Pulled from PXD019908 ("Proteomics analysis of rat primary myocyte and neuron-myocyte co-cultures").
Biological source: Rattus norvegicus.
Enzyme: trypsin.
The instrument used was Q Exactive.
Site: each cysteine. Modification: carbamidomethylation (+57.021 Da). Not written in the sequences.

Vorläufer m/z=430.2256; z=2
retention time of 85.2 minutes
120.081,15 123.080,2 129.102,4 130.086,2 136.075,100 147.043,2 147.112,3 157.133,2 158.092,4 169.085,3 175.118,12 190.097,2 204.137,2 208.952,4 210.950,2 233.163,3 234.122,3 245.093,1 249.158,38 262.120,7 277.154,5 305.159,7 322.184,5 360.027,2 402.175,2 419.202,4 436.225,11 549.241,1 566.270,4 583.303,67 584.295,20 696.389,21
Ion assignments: y1 147.112; y5 583.303; y6 696.389; b2 277.154; y1-H2O 129.102; y1-NH3 130.086; y5-NH3 566.270; a2 249.158; immonium Y 136.075
Candidates:
1. YLHGQNK	0.60
2. something else	0.40
Neutral mass: 858.437 Da